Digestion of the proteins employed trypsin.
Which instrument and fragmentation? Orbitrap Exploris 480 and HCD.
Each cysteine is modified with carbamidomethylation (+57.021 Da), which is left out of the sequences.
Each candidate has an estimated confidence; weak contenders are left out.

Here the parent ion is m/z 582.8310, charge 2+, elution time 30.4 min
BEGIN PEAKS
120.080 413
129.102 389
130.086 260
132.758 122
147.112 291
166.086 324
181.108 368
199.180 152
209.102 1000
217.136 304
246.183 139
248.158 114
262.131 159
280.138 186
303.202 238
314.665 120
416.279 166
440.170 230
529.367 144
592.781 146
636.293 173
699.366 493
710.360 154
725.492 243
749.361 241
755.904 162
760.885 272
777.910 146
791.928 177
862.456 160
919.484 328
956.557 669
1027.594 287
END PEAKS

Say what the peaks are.
147.112 y1 +K, 246.183 y2 +V, 303.202 y3 +G, 416.279 y4 +L, 529.367 y5 +L, 725.492 y7 +PV, 956.557 y9 +AC, 1027.594 y10 +A, 209.102 b2 +HA, 280.138 b3 +A, 440.170 b4 +C, 636.293 b6 +PV, 862.456 b8 +LL, 919.484 b9 +G, 129.102 y1-H2O, 130.086 y1-NH3, 262.131 b3-H2O, 181.108 a2

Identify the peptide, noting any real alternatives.
HAACPVLLGVK
Certainty: 99%

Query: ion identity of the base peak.
m/z 209.102, ion b2, the first 2 residues (HA), charge 1+.

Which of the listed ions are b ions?
b2, b3, b4, b6, b8 and b9.

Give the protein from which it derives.
Prolyl 4-hydroxylase subunit alpha-2 (phy-2, Q20065), residues 490 to 500.

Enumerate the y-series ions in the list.
y1, y2, y3, y4, y5, y7, y9 and y10.